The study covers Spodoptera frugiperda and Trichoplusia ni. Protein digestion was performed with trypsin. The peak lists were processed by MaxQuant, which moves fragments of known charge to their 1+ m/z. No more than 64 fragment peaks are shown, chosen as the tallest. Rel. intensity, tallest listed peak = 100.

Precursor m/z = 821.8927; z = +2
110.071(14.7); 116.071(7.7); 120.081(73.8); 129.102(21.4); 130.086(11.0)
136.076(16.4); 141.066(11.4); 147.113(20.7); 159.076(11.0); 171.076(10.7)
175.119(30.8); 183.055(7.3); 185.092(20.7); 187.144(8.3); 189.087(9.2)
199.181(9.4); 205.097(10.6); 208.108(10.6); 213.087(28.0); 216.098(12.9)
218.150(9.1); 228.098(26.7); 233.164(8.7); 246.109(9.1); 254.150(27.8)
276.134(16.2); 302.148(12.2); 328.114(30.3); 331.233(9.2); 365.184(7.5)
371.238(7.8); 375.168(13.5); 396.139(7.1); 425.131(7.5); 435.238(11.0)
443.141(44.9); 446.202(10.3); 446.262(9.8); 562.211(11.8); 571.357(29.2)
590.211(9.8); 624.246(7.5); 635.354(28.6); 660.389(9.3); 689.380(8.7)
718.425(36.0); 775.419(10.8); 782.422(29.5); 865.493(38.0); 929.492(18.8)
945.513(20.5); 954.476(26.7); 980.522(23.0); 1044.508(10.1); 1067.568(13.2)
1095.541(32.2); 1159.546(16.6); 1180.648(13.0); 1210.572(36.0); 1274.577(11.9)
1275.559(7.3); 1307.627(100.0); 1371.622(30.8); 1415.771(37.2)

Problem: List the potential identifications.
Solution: GTLPDDDFFSLLM(+15.99)R [0.99]

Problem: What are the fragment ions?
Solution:
1307.63	y11-CH4SO
120.08	F immonium
443.14	int(PDDD)
865.49	y7-CH4SO
718.43	y6-CH4SO
1210.57	y10-CH4SO
1095.54	y9-CH4SO
175.12	y1
1371.62	y11
328.11	int(PDD)
782.42	y6
571.36	y5-CH4SO
635.35	y5
254.15	b3-H2O
980.52	y8-CH4SO
929.49	y7
1159.55	y9
1274.58	y10
141.07	b2-H2O
435.24	y3
159.08	b2
590.21	int(PDDDF)
371.24	y3-CH4SO

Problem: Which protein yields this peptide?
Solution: G-protein-signaling modulator 2 (LOC118268803, A0A2H1WJV0, Spodoptera frugiperda), residues 583 to 596.

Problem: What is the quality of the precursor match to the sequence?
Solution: Theoretical m/z 821.8927; mass error 0.0 ppm.

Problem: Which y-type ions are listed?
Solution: y1, y3, y5, y6, y7, y9, y10 and y11.